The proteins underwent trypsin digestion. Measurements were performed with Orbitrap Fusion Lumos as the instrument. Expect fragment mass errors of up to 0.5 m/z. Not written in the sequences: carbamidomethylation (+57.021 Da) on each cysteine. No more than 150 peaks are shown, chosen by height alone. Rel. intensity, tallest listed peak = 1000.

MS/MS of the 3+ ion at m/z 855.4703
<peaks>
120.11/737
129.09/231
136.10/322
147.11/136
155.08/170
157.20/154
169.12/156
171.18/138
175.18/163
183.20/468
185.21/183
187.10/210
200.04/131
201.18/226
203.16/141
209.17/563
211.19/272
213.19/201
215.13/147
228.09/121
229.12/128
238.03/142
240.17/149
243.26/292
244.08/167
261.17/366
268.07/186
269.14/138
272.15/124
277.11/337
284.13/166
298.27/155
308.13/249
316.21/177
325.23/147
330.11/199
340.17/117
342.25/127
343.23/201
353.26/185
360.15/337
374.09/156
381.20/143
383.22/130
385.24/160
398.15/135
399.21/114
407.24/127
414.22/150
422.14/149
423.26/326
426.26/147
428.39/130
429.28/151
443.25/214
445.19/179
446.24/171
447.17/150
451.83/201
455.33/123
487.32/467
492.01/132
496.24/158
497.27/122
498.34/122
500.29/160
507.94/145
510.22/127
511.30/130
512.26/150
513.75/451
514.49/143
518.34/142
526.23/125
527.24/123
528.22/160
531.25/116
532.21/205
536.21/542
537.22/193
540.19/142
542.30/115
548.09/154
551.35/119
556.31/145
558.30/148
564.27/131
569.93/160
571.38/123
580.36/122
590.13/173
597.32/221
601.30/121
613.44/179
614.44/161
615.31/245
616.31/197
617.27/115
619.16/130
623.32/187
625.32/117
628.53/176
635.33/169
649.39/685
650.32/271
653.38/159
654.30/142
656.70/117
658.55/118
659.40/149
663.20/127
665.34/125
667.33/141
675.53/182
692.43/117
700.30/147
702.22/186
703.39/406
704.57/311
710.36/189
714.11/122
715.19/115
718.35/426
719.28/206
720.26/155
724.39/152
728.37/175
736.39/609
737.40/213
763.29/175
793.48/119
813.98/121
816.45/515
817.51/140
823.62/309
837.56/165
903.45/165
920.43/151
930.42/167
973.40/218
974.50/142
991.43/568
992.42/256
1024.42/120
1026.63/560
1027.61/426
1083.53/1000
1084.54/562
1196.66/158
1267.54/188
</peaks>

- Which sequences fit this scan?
  AHVDIISPSAFETIGPIISELINK
Match confidence: confident

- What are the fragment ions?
  120.11  Imm-F
129.09  y1-H2O
147.11  y1
209.17  b2
261.17  y2
308.13  b3
423.26  b4
487.32  y4
536.21  b5
537.22  b5 13C
569.93  b11++
649.39  b6 or y12++
703.39  y6
714.11  y13++
718.35  b7-H2O
719.28  b7-H2O 13C
736.39  b7
737.40  b7 13C
816.45  y7
817.51  y7 13C
920.43  b9
991.43  b10
992.42  b10 13C
1026.63  y9
1027.61  y9 13C
1083.53  y10
1084.54  y10 13C
1196.66  y11
1267.54  b12